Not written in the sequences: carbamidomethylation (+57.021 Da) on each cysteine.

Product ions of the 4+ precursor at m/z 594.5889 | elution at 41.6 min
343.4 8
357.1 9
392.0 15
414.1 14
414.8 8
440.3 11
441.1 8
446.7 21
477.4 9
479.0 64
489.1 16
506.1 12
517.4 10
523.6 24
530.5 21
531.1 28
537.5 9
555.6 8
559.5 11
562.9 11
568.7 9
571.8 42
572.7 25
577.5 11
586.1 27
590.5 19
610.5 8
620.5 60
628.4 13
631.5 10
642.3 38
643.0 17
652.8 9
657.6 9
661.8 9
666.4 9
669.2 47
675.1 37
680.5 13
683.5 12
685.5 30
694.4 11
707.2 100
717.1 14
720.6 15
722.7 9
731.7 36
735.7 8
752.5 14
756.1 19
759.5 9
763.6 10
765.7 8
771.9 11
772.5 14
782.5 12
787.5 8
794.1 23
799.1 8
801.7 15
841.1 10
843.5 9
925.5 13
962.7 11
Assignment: QEPPPPKPAPPPPPPPAAARPLR, probability 0.99
PTMs: none; Calculated monoisotopic mass: 2374.3274 Da; Mass error: -0.4 ppm; Explained intensity: 35%
Annotated peaks:
343.4 8 ?
357.1 9 ?
392.0 15 ?
414.1 14 ?
414.8 8 ?
440.3 11 ?
441.1 8 ?
446.7 21 ?
477.4 9 ?
479.0 64 y14^3
489.1 16 ?
506.1 12 ?
517.4 10 ?
523.6 24 ?
530.5 21 ?
531.1 28 ?
537.5 9 ?
555.6 8 ?
559.5 11 ?
562.9 11 ?
568.7 9 ?
571.8 42 y11^2
572.7 25 ?
577.5 11 ?
586.1 27 ?
590.5 19 ?
610.5 8 ?
620.5 60 y12^2
628.4 13 ?
631.5 10 ?
642.3 38 y19^3
643.0 17 ?
652.8 9 ?
657.6 9 ?
661.8 9 ?
666.4 9 ?
669.2 47 y13^2
675.1 37 ?
680.5 13 ?
683.5 12 y6
685.5 30 ?
694.4 11 ?
707.2 100 y21^3
717.1 14 ?
720.6 15 ?
722.7 9 ?
731.7 36 ?
735.7 8 ?
752.5 14 ?
756.1 19 ?
759.5 9 ?
763.6 10 ?
765.7 8 ?
771.9 11 ?
772.5 14 ?
782.5 12 ?
787.5 8 ?
794.1 23 ?
799.1 8 ?
801.7 15 y16^2
841.1 10 ?
843.5 9 ?
925.5 13 b9-NH3
962.7 11 y19^2

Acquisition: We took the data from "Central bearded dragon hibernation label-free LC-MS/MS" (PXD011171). Organism: Pogona vitticeps. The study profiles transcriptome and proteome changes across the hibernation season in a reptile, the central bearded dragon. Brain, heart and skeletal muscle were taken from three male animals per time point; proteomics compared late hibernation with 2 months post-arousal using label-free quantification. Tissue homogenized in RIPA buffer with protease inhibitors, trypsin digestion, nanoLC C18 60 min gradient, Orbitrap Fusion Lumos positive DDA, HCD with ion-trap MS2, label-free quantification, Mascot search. Proteolysis: trypsin. Mass spectrometer used: Orbitrap Fusion Lumos. Low-resolution MS/MS; allow 0.5 m/z on fragment masses.